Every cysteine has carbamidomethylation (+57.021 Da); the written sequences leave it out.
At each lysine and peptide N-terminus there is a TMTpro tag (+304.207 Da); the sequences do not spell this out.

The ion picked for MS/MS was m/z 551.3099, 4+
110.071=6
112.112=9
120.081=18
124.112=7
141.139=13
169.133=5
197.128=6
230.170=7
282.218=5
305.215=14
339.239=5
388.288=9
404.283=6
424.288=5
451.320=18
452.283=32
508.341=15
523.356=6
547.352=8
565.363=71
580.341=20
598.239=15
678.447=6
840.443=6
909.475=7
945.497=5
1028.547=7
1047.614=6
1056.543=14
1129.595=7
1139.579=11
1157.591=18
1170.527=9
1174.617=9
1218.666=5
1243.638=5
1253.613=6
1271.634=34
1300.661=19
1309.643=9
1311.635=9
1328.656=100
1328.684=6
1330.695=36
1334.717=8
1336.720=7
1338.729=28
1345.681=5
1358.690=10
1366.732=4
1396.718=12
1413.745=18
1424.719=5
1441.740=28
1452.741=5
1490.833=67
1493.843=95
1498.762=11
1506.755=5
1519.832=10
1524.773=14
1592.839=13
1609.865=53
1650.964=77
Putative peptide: DREGFFTNGLT(-h2o)LGGK - 0.90
Chemical formula: C87[13C]14H158N22[15N]4O28; Error: +0.7 ppm; Matched intensity: 46%; Protein match: Profilin-2 (Pfn2, Q9EPC6); Position in protein: 55-69; Taxon: Rattus norvegicus; Observed mass: 2201.210 Da; Residues the ladder does not order: D1-F5
Fragment assignments:
451.320	y1+ +K
508.341	y2+ +G
565.363	y3+ +G
678.447	y4+ +L
909.475	b5+
1056.543	b6+ +F
1157.591	b7+ +T
1271.634	b8+ +N
1328.656	b9+ +G
1441.740	b10+ +L
1524.773	b11+ +T(-h2o)
547.352	y3-H2O+
1609.865	y13-NH3+
1139.579	b7-H2O+
1253.613	b8-H2O+
1311.635	b9-NH3+
1424.719	b10-NH3+
1506.755	b11-H2O+
1028.547	a6+
1129.595	a7+
1243.638	a8+
1300.661	a9+
1413.745	a10+
120.081	immonium F
305.215	intact tag

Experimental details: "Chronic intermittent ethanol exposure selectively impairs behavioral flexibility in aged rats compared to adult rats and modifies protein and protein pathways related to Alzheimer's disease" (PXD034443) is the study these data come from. Species of origin: Rattus norvegicus. The sample: material: hippocampus; time: aged (70 weeks old at start); tmt mix: ethanol gavage and water gavage rats; fraction: 10. The peptides result from digestion with trypsin. Measured on Q Exactive HF.